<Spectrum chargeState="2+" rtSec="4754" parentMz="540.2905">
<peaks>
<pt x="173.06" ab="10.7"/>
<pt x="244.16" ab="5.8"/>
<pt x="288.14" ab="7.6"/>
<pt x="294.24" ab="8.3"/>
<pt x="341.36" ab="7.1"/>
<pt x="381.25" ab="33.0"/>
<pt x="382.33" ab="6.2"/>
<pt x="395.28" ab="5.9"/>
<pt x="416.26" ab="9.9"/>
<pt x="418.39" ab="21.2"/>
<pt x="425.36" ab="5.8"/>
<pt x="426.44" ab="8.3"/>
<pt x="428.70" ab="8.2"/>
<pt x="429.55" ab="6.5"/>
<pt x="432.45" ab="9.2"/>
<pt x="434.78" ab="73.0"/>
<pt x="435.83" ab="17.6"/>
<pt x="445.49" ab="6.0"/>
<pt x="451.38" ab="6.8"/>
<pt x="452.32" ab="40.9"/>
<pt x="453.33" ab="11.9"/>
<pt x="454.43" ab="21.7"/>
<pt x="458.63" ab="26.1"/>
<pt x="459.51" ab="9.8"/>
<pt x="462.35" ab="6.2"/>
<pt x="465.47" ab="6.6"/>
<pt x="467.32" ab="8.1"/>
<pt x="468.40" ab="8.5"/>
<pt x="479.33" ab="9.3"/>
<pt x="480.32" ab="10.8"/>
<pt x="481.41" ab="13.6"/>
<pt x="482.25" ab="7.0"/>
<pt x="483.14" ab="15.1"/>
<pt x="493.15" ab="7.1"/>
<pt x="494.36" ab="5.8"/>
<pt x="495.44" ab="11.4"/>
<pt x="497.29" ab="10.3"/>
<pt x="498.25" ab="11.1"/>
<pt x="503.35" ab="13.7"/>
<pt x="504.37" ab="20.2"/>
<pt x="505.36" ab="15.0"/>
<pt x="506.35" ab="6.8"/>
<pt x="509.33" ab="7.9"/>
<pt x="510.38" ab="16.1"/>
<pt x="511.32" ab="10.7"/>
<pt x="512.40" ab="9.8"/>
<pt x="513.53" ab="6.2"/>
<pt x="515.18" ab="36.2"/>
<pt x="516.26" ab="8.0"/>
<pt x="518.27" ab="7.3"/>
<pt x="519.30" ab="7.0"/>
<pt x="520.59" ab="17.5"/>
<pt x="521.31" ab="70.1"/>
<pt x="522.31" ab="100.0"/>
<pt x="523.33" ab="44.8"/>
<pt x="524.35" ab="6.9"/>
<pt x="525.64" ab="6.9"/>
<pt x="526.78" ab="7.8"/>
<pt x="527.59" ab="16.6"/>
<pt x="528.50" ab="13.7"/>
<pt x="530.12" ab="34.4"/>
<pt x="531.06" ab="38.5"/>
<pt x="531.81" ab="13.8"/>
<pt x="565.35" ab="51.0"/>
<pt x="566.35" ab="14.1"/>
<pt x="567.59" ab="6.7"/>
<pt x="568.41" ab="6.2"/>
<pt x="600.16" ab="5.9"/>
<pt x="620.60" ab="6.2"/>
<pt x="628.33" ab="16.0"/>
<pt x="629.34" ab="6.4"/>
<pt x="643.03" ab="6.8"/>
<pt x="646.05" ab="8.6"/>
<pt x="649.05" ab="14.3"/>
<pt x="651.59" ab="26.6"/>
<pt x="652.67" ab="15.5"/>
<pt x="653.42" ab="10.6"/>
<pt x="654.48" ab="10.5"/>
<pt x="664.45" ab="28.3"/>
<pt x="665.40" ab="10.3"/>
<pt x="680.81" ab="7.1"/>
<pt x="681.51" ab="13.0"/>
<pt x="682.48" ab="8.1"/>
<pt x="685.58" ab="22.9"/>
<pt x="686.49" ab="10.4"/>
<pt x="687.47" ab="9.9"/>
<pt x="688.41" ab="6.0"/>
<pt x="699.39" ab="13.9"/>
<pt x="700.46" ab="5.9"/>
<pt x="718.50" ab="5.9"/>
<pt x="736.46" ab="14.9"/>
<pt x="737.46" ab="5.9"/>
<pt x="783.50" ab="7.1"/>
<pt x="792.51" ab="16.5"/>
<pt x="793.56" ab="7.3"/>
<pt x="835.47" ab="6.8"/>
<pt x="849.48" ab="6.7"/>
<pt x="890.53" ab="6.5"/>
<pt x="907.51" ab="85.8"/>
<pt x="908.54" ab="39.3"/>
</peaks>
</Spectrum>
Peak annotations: 294.24 y2 +FK, 381.25 y3 +S, 452.32 y4 +A, 565.35 y5 +I, 664.45 y6 +V, 792.51 y7 +Q, 907.51 y8 +D, 454.43 y8(2+), 173.06 b2 +TA, 288.14 b3 +D, 416.26 b4 +Q, 515.18 b5 +V, 628.33 b6 +I, 699.39 b7 +A, 890.53 y8-17, 497.29 b5-18, 498.25 b5-17, 531.06 precursor-18(2+), 382.33 y3 iso1, 453.33 y4 iso1, 516.26 b5 iso1, 566.35 y5 iso1, 629.34 b6 iso1, 665.40 y6 iso1, 700.46 b7 iso1, 793.56 y7 iso1, 908.54 y8 iso1
Ranked matches:
1) TADQVIASFK, 99%
Modifications: none
Calculated mass: 1078.5659 Da
Explained intensity: 35%
Bonds covered: 7 of 9
Organism: Homo sapiens
Cleavage: one end was not made by the enzyme

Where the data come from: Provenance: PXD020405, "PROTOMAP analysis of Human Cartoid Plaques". The origin of the sample is Homo sapiens. Recorded for this sample: material: carotid atherosclerotic plaque tissue; clinical group: carotid atherosclerosis; method: SDS-PAGE in-gel tryptic digest, label-free LC-MS/MS; fraction: gel band 5. Protein cleavage by trypsin. Ions fragmented via CID. MS2 resolution: low (0.5 m/z tolerance).